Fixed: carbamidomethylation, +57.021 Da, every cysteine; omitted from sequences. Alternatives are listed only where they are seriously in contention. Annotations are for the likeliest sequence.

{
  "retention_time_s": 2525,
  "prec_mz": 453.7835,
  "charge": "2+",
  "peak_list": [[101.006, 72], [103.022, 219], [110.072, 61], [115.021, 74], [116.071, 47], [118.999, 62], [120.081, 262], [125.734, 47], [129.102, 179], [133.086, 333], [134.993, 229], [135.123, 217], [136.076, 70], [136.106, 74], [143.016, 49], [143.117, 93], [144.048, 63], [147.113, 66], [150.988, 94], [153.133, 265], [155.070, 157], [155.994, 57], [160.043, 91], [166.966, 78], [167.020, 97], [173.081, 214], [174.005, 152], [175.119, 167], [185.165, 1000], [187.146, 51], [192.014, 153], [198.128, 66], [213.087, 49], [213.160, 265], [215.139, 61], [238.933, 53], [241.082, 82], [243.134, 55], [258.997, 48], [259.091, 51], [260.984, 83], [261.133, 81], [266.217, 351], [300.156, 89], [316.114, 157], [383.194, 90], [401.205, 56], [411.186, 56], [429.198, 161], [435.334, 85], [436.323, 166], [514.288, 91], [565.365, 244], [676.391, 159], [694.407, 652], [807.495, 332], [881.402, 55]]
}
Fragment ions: y_1 (153.133); y_2 (266.217); y_4 (436.323); y_5 (565.365); y_6 (694.407); y_7 (807.495); b_2 (213.160); y_1-18 (135.123); y_1-17 (136.106); y_6-18 (676.391); a_2 (185.165); internal LE-28 (215.139); internal EE-18 (241.082); internal LE (243.134); internal EE (259.091); internal EGL (300.156); internal EEG (316.114); internal LEEG (429.198)
Top hit: VLEEGLLK[Label:13C(6)]
Estimated confidence: high
Not ruled out: n/a
Mods: a heavy SILAC label on K8 | Chemical formula: C35[13C]6H73N9O13 | Precursor error: -0.5 ppm | Explained intensity: 52% | Bond coverage: 6 of 7 | From protein: Myb-binding protein 1A (Mybbp1a, Q7TPV4) | Location: 286-293 | Measured neutral mass: 905.552 Da

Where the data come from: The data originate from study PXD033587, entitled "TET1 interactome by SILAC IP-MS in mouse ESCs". Sample from Mus musculus. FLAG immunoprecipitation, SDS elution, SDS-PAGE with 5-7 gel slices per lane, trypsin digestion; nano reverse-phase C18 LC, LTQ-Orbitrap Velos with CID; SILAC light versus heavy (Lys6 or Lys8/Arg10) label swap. Cleaved with trypsin. Precursors were fragmented using HCD; instrument: LTQ Orbitrap Velos.